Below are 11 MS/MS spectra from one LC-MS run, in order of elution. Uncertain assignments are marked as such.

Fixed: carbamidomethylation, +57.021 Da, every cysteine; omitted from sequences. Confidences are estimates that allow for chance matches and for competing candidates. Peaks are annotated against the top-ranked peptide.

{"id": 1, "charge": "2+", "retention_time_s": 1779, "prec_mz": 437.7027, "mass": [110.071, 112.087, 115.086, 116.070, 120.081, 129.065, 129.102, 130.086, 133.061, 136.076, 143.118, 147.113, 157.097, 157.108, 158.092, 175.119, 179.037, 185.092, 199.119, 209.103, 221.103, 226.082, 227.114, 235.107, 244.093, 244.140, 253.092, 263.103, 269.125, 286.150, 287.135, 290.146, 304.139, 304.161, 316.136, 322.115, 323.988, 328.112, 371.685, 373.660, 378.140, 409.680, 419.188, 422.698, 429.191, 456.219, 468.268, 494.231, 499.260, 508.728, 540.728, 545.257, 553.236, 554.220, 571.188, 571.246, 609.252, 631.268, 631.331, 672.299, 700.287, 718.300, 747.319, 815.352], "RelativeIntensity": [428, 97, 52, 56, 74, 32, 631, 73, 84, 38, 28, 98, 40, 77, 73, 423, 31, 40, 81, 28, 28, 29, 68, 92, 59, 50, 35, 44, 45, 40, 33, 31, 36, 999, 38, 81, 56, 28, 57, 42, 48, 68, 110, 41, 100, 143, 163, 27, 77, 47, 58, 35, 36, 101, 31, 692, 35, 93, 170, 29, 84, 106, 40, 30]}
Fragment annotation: 175.119 is y1+ +R | 304.161 is y2+ +E | 419.188 is y3+ +D | 631.268 is y5+ +PD | 316.136 is y5++ | 718.300 is y6+ +S | 244.140 is b2+ +RS | 456.219 is b4+ +PD | 571.246 is b5+ +D | 700.287 is b6+ +E | 157.108 is y1-H2O+ | 158.092 is y1-NH3+ | 286.150 is y2-H2O+ | 287.135 is y2-NH3+ | 227.114 is b2-NH3+ | 553.236 is b5-H2O+ | 554.220 is b5-NH3+ | 429.191 is precursor-NH3++ | 157.097 is internal SP-CO | 185.092 is internal SP | 328.112 is internal PDD | 112.087 is R-NH3 immonium
Candidate: RSPDDER (confidence 0.98)
Monoisotopic mass: 873.3941 Da
Intensity explained: 52%

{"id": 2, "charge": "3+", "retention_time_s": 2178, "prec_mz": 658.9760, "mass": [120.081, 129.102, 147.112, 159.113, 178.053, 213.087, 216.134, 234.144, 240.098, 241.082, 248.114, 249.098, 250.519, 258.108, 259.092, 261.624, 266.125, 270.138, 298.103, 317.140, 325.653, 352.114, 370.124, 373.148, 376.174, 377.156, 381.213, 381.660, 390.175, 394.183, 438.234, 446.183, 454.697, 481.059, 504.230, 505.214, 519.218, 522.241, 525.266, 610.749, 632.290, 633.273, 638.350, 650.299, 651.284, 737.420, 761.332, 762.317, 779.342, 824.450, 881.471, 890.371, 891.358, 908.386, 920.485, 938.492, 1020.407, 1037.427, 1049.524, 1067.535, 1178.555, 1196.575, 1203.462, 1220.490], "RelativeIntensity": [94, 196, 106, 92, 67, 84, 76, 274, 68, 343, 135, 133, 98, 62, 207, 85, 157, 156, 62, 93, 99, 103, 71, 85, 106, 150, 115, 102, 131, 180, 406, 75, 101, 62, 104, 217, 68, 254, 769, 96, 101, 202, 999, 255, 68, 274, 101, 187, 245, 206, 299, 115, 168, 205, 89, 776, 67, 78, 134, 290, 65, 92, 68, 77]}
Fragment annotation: 147.112 is y1+ +K | 234.144 is y2+ +S | 381.213 is y3+ +F | 438.234 is y4+ +G | 525.266 is y5+ +S | 638.350 is y6+ +L | 737.420 is y7+ +V | 824.450 is y8+ +S | 881.471 is y9+ +G | 938.492 is y10+ +G | 1067.535 is y11+ +E | 1196.575 is y12+ +E | 266.125 is b2+ +QH | 394.183 is b3+ +Q | 522.241 is b4+ +Q | 261.624 is b4++ | 650.299 is b5+ +Q | 325.653 is b5++ | 779.342 is b6+ +E | 390.175 is b6++ | 908.386 is b7+ +E | 454.697 is b7++ | 1037.427 is b8+ +E | 519.218 is b8++ | 129.102 is y1-H2O+ | 216.134 is y2-H2O+ | 920.485 is y10-H2O+ | 1049.524 is y11-H2O+ | 248.114 is b2-H2O+ | 249.098 is b2-NH3+ | 376.174 is b3-H2O+ | 377.156 is b3-NH3+ | 504.230 is b4-H2O+ | 505.214 is b4-NH3+ | 632.290 is b5-H2O+ | 633.273 is b5-NH3+ | 317.140 is b5-NH3++ | 761.332 is b6-H2O+ | 762.317 is b6-NH3+ | 381.660 is b6-NH3++ | 890.371 is b7-H2O+ | 891.358 is b7-NH3+ | 446.183 is b7-NH3++ | 1020.407 is b8-NH3+ | 1220.490 is b11-H2O+ | 610.749 is b11-H2O++ | 240.098 is internal QE-H2O | 241.082 is internal EE-H2O | 258.108 is internal QE | 259.092 is internal EE | 120.081 is F immonium
Candidate: QHQQQEEEGGSVLSGFSK (confidence 0.99)
Monoisotopic mass: 1973.9079 Da
Intensity explained: 90%
Organism: Glycine max

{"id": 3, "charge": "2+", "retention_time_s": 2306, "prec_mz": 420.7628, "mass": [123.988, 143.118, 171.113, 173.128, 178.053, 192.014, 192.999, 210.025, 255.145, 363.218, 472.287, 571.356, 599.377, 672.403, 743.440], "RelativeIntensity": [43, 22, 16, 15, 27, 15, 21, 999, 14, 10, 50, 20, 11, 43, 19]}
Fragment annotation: 599.377 is y5+
Candidate: IQPLLEK (confidence 0.25); alternatively IQPILEK (confidence 0.25); alternatively another sequence or form (confidence 0.50)
These differ only by I and L, which have the same mass.

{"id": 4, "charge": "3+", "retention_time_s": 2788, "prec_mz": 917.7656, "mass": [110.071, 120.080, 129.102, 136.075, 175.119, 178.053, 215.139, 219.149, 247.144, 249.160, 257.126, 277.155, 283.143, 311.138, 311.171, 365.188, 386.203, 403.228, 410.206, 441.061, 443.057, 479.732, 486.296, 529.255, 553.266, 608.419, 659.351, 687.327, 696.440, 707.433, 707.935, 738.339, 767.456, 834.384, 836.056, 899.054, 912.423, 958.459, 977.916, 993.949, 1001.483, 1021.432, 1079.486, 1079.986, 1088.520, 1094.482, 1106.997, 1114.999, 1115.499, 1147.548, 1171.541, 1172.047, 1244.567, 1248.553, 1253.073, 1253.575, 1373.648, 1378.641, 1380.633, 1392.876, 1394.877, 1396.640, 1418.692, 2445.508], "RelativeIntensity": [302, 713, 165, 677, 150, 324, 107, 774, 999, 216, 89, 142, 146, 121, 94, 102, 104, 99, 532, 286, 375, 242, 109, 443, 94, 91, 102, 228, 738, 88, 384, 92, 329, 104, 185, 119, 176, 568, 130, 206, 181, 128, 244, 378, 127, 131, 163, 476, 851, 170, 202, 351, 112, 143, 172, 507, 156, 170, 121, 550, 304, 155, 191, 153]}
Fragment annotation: 403.228 is y3+ +QQK | 659.351 is y5+ +QQ | 1147.548 is y9+ | 1373.648 is y11+ +PE | 687.327 is y11++ | 993.949 is y16++ | 1079.486 is y18++ +GN | 1114.999 is y19++ +A | 1171.541 is y20++ +L | 1253.073 is y21++ +Y | 247.144 is b2+ +VF | 410.206 is b3+ +Y | 1378.641 is b12+ | 738.339 is b13++ +P | 129.102 is y1-H2O+ | 386.203 is y3-NH3+ | 1244.567 is y21-NH3++ | 219.149 is a2+ | 110.071 is H immonium | 120.080 is F immonium | 136.075 is Y immonium | 1079.986 is y18++ 13C | 1115.499 is y19++ 13C | 1172.047 is y20++ 13C
Candidate: VFYLAGNPDIEHPETMQQQQQQK and a sodium ion in place of a proton (+21.982 Da), position not fixed by the fragments (confidence 0.40); alternatively another sequence or form (confidence 0.60)

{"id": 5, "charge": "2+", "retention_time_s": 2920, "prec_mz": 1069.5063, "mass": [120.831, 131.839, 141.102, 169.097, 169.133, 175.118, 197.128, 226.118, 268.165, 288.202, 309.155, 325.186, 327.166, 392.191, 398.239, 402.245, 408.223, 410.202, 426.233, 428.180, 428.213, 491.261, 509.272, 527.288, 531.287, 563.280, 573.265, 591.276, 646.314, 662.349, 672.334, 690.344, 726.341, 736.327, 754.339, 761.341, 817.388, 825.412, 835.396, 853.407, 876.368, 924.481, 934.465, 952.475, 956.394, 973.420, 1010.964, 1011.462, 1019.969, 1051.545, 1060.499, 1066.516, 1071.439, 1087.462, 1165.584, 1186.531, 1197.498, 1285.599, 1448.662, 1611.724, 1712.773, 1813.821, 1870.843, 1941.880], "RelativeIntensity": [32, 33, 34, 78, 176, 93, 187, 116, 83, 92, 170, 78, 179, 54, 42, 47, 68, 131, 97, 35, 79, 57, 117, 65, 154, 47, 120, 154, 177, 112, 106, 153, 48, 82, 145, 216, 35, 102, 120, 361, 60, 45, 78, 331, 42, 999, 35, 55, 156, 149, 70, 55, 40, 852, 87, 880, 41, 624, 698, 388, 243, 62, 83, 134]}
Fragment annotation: 175.118 is y1+ +R | 288.202 is y2+ +L | 402.245 is y3+ +N | 531.287 is y4+ +E | 646.314 is y5+ +D | 761.341 is y6+ +N(deam) | 876.368 is y7+ +D | 973.420 is y8+ +P | 1087.462 is y9+ +N | 1186.531 is y10+ +V | 1285.599 is y11+ +V | 1448.662 is y12+ +Y | 1611.724 is y13+ +Y | 1712.773 is y14+ +T | 1813.821 is y15+ +T | 1870.843 is y16+ +G | 1941.880 is y17+ +A | 1019.969 is y18++ +P | 197.128 is b2+ +VP | 268.165 is b3+ +A | 325.186 is b4+ +G | 426.233 is b5+ +T | 690.344 is b7+ +TY | 853.407 is b8+ +Y | 952.475 is b9+ +V | 1051.545 is b10+ +V | 1165.584 is b11+ +N | 956.394 is y8-NH3+ | 1010.964 is y18-H2O++ | 1011.462 is y18-NH3++ | 408.223 is b5-H2O+ | 509.272 is b6-H2O+ | 672.334 is b7-H2O+ | 835.396 is b8-H2O+ | 934.465 is b9-H2O+ | 169.133 is a2+ | 398.239 is a5+ | 662.349 is a7+ | 825.412 is a8+ | 924.481 is a9+ | 1060.499 is precursor-H2O++ | 141.102 is internal PA-CO | 169.097 is internal PA | 226.118 is internal PAG | 327.166 is internal PAGT | 428.180 is internal TYY | 428.213 is internal PAGTT | 591.276 is internal PAGTTY
Candidate: VPAGTTYYVVNPDN(deam)DENLR (confidence 0.99)
Monoisotopic mass: 2136.9964 Da
Intensity explained: 89%

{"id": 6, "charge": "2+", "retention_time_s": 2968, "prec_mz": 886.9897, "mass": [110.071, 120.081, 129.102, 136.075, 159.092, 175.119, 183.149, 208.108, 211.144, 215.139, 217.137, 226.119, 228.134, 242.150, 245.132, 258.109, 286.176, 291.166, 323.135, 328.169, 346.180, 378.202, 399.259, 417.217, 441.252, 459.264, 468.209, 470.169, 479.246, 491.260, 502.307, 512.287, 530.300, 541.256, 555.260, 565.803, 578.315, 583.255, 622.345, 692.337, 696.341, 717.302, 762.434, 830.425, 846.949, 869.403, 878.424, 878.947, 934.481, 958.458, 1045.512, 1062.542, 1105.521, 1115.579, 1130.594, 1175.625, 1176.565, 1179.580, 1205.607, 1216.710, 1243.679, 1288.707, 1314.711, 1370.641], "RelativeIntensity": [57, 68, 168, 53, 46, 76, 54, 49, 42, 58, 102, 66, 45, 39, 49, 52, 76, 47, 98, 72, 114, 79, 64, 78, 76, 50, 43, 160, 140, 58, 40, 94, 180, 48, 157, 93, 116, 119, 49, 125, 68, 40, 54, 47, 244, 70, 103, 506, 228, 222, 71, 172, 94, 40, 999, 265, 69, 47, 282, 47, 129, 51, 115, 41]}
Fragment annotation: 692.337 is y6+ | 934.481 is y8+ +NK | 1130.594 is y10+ +PV | 565.803 is y10++ | 1243.679 is y11+ +I | 622.345 is y11++ | 1314.711 is y12+ +A | 245.132 is b2+ +MI | 346.180 is b3+ +T | 459.264 is b4+ +L | 530.300 is b5+ +A | 328.169 is b3-H2O+ | 441.252 is b4-H2O+ | 512.287 is b5-H2O+ | 217.137 is a2+ | 502.307 is a5+ | 286.176 is internal TLA | 399.259 is internal ITLA | 120.081 is F immonium
Candidate: MITLAIPVNKPGRFES (confidence 0.90)
Monoisotopic mass: 1771.9655 Da
Intensity explained: 38%

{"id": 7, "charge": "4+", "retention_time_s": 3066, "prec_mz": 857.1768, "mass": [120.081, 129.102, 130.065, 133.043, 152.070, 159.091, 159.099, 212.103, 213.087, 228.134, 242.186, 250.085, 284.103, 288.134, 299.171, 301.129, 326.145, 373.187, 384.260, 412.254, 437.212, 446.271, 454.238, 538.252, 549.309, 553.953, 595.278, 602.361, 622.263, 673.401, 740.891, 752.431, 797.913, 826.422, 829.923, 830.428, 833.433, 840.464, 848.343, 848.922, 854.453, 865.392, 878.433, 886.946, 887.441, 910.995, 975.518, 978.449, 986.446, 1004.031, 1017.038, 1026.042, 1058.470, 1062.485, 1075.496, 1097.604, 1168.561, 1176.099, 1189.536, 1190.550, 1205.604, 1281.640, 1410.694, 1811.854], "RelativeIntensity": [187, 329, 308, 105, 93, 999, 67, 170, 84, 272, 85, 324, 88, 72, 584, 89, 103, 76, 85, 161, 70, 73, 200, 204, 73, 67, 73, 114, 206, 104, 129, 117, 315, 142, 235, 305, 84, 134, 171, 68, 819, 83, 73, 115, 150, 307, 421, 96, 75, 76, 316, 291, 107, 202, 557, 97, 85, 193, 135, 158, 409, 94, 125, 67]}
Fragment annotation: 250.085 is y2+ +CA | 622.263 is y5+ +PFQ | 978.449 is y8+ +NNK | 1075.496 is y9+ +P | 538.252 is y9++ | 1189.536 is y10+ +N | 595.278 is y10++ | 228.134 is b2+ +LN | 299.171 is b3+ +A | 412.254 is b4+ +L | 752.431 is b7+ +KPD | 740.891 is b13++ | 797.913 is b15++ +GG | 854.453 is b16++ +L | 910.995 is b17++ +I | 975.518 is b18++ +E | 1026.042 is b19++ +T | 1176.099 is b21++ +WN | 1281.640 is b23++ +PN | 1058.470 is y9-NH3+ | 1017.038 is b19-H2O++ | 384.260 is a4+ | 212.103 is internal NP | 213.087 is internal PD | 242.186 is internal LK | 288.134 is internal TW | 301.129 is internal WN | 326.145 is internal NPN | 373.187 is internal PFQ | 454.238 is internal PNNK | 120.081 is F immonium | 133.043 is C(cam) immonium | 159.091 is W immonium | 1190.550 is y10+ 13C
Candidate: LNALKPDNRIESEGGLIETWNPNNKPFQCA (confidence 0.99)
Monoisotopic mass: 3424.6834 Da
Intensity explained: 67%
Organism: Glycine max

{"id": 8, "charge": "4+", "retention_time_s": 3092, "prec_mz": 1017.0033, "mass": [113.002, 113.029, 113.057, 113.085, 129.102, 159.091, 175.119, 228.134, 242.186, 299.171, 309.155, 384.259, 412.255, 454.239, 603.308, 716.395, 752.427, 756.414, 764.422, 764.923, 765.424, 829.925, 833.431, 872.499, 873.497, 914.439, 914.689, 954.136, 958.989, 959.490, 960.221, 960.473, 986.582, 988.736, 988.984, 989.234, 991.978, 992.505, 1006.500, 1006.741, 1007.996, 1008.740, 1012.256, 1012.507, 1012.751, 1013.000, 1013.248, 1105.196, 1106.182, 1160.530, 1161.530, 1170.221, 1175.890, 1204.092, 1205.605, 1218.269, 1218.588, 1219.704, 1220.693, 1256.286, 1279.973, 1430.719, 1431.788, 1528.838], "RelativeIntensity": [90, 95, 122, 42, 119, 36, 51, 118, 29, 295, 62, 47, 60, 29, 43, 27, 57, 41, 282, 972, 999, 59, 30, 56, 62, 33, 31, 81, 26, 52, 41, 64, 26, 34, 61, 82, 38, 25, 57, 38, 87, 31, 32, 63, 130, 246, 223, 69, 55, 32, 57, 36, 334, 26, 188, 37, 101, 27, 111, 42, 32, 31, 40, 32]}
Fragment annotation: 175.119 is y1+ +R | 833.431 is y8+ | 1205.605 is y11+ +PFQ | 603.308 is y11++ | 829.925 is y15++ | 1105.196 is y29+++ | 1175.890 is y31+++ +PD | 1218.588 is y32+++ +K | 1256.286 is y33+++ +L | 1279.973 is y34+++ +A | 960.221 is y34++++ | 988.736 is y35++++ +N | 228.134 is b2+ +LN | 299.171 is b3+ +A | 412.255 is b4+ +L | 752.427 is b7+ +KPD | 1204.092 is b21++ | 954.136 is b25+++ | 384.259 is a4+ | 1012.507 is precursor-H2O++++ | 1012.751 is precursor-NH3++++ | 454.239 is internal PNNK | 159.091 is W immonium | 960.473 is y34++++ 13C | 988.984 is y35++++ 13C | 989.234 is y35++++ 13C2 | 1013.000 is precursor-NH3++++ 13C | 1013.248 is precursor-NH3++++ 13C2
Candidate: LNALKPDNRIESEGGFIETWNPNNKPFQCAGVALSR plus a sodium ion in place of a proton (+21.982 Da), site not determined (confidence 0.40); alternatively another sequence or form (confidence 0.60)

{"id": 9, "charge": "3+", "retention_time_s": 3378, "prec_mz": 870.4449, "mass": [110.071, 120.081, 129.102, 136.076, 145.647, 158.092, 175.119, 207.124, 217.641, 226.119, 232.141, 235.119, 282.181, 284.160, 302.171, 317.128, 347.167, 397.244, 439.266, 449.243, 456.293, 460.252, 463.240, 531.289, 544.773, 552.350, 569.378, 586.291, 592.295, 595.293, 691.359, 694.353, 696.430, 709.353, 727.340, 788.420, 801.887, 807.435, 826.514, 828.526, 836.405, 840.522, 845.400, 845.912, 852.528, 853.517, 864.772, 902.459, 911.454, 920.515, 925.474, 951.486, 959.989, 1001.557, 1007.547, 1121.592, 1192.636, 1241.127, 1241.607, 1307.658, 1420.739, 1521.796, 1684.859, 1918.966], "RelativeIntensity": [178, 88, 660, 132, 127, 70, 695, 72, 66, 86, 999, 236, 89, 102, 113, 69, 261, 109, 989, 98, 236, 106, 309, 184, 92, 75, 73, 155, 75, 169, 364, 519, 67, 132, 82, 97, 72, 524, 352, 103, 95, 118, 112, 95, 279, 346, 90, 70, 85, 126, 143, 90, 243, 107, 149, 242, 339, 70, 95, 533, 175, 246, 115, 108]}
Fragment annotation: 175.119 is y1+ +R | 232.141 is y2+ +G | 347.167 is y3+ +N(deam) | 460.252 is y4+ +L | 531.289 is y5+ +A | 694.353 is y6+ +Y | 807.435 is y7+ +I | 920.515 is y8+ +I | 1007.547 is y9+ +S | 1121.592 is y10+ +N | 1192.636 is y11+ +A | 1307.658 is y12+ +N(deam) | 1420.739 is y13+ +L | 1521.796 is y14+ +T | 1684.859 is y15+ +Y | 911.454 is y16++ +H | 1918.966 is y17+ +P | 959.989 is y17++ | 1241.127 is y22++ | 592.295 is b5+ | 691.359 is b6+ +V | 788.420 is b7+ +P | 925.474 is b8+ +H | 463.240 is b8++ | 544.773 is b9++ +Y | 595.293 is b10++ +T | 709.353 is b12++ +LN(deam) | 801.887 is b14++ +AN | 845.400 is b15++ +S | 158.092 is y1-NH3+ | 902.459 is y16-H2O++ | 951.486 is y17-NH3++ | 226.119 is b2-NH3+ | 586.291 is b10-H2O++ | 836.405 is b15-H2O++ | 864.772 is precursor-NH3+++ | 207.124 is internal PH-CO | 235.119 is internal PH | 317.128 is internal NAM | 727.340 is internal PHYTLN(deam) | 110.071 is H immonium | 120.081 is F immonium | 136.076 is Y immonium
Candidate: KNAMFVPHYTLN(deam)ANSIIYALN(deam)GR (confidence 0.99)
Monoisotopic mass: 2608.3108 Da
Intensity explained: 67%
Organism: Glycine max

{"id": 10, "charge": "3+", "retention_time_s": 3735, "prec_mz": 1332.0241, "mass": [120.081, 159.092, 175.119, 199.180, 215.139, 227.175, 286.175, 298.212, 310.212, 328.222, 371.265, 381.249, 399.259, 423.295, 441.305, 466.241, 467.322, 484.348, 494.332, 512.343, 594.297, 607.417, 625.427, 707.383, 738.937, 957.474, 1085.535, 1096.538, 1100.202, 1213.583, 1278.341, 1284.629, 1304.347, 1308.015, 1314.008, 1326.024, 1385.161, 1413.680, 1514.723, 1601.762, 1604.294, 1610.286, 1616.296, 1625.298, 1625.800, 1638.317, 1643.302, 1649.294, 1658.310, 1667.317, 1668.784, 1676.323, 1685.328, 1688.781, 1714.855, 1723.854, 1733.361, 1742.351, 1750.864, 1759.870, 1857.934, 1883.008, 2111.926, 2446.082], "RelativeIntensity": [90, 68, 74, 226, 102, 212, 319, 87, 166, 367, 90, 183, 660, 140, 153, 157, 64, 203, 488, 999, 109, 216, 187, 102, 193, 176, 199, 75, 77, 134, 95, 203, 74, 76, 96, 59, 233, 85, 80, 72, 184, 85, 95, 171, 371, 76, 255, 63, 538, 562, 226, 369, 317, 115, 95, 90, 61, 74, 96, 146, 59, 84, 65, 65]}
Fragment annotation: 175.119 is y1+ +R | 466.241 is y4+ +GFS | 594.297 is y5+ +Q | 707.383 is y6+ +L | 957.474 is y8+ +SY | 1085.535 is y9+ +Q | 1213.583 is y10+ +Q | 1284.629 is y11+ +A | 1413.680 is y12+ +E | 1514.723 is y13+ +T | 1601.762 is y14+ +S | 1688.781 is y15+ +S | 1385.161 is y24++ | 1685.328 is y28++ | 227.175 is b2+ +LI | 328.222 is b3+ +T | 441.305 is b4+ +L | 512.343 is b5+ +A | 625.427 is b6+ +I | 1676.323 is y28-H2O++ | 1733.361 is y29-NH3++ | 310.212 is b3-H2O+ | 423.295 is b4-H2O+ | 494.332 is b5-H2O+ | 607.417 is b6-H2O+ | 1857.934 is b32-H2O++ | 199.180 is a2+ | 484.348 is a5+ | 1326.024 is precursor-H2O+++ | 215.139 is internal IT | 286.175 is internal TLA | 298.212 is internal LAI | 381.249 is internal AIPV | 399.259 is internal ITLA | 120.081 is F immonium
Candidate: LITLAIPVNK(hex)PGRFESFFLSSTEAQQSYLQGFSR (confidence 0.85); alternatively another sequence or form (confidence 0.15)
Monoisotopic mass: 3993.0524 Da
Intensity explained: 64%

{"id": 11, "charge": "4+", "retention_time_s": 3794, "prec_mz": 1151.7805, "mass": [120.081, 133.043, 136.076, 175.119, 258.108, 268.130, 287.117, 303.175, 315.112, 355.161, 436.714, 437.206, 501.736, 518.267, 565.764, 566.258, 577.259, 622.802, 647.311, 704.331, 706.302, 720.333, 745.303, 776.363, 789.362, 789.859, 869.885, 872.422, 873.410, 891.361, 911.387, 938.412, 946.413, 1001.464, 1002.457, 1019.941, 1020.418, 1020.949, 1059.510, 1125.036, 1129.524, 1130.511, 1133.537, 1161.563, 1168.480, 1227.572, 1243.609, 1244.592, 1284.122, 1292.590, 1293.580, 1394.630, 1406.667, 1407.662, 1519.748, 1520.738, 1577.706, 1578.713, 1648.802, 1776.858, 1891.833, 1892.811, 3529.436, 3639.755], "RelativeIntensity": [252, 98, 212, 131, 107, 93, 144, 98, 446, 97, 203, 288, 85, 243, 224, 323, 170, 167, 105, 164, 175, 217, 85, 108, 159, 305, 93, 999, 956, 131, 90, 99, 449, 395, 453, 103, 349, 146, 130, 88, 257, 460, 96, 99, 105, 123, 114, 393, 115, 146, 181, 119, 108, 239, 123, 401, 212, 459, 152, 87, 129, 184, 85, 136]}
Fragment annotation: 175.119 is y1+ +R | 303.175 is y2+ +Q | 518.267 is y4+ +SQ | 647.311 is y5+ +E | 872.422 is y7+ +PQ | 436.714 is y7++ | 1001.464 is y8+ +E | 1129.524 is y9+ +Q | 1292.590 is y10+ +Y | 1577.706 is y13+ +PST | 789.362 is y13++ | 1891.833 is y16+ +PGC | 946.413 is y16++ | 1019.941 is y17++ +F | 720.333 is b6+ | 1002.457 is b9+ +GPQ | 501.736 is b9++ | 566.258 is b10++ +E | 1244.592 is b11+ +I | 622.802 is b11++ | 1407.662 is b12+ +Y | 704.331 is b12++ | 1520.738 is b13+ +I | 1648.802 is b14+ +Q | 1776.858 is b15+ +Q | 1059.510 is b19++ | 1161.563 is b21++ +FG | 1227.572 is b11-NH3+ | 258.108 is internal QE | 315.112 is internal PGC | 355.161 is internal PQE | 577.259 is internal PSTYQ | 706.302 is internal PSTYQE | 120.081 is F immonium | 133.043 is C(cam) immonium | 136.076 is Y immonium
Candidate: RPSYTN(deam)GPQEIYIQQGNGIFGMIFPGCPSTYQEPQESQQR (confidence 0.90); alternatively RPSYTNGPQ(deam)EIYIQQGNGIFGMIFPGCPSTYQEPQESQQR (confidence 0.05)
The doubt is over which residue is modified.
Monoisotopic mass: 4603.1173 Da
Intensity explained: 60%
Organism: Glycine max

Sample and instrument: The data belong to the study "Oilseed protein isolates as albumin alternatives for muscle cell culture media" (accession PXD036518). The sample: organism: Glycine max; material: soybean protein isolate; extract: alkaline extraction, acid precipitation, soluble at pH 7.2, ultrafiltration 3 kDa. Digest: trypsin. Acquired on Orbitrap Exploris 480 with HCD.